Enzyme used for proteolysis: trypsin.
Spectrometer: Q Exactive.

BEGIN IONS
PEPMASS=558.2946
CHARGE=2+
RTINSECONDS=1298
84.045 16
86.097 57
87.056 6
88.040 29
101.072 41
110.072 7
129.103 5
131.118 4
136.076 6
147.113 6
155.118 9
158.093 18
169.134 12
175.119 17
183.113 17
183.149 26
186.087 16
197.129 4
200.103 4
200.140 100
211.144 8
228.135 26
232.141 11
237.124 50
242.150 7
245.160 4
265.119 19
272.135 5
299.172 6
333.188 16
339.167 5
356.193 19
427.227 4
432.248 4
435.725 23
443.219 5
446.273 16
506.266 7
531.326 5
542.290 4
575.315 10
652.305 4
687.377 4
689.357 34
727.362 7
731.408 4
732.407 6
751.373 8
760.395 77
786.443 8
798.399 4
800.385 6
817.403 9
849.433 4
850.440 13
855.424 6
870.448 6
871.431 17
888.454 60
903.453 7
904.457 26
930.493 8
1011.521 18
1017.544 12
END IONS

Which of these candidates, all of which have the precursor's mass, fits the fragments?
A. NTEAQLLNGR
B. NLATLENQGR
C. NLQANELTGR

Select C (NLQANELTGR). Looking at matched b and y ions, we get 2 for A, 6 for B and 11 for C.

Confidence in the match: near certain, 99%
Peaks accounted for: {"84.045": "immonium E-H2O", "86.097": "immonium L/I", "87.056": "a1+", "101.072": "immonium Q", "158.093": "y1-NH3+", "175.119": "y1+", "200.103": "int QA", "200.140": "a2+", "228.135": "b2+", "232.141": "y2+", "242.150": "int LQ", "333.188": "y3+", "339.167": "b3-NH3+", "356.193": "b3+", "427.227": "b4+", "435.725": "y8-H2O++", "446.273": "y4+", "575.315": "y5+", "652.305": "b6-H2O+", "689.357": "y6+", "760.395": "y7+", "870.448": "y8-H2O+", "871.431": "y8-NH3+", "888.454": "y8+"}
Another precursor seems to contribute: NALQEQLGDK [z=2] - y1+ 147.113, b2+ 186.087, b3+ 299.172, y4+ 432.248, y7+ 817.403, y8+ 930.493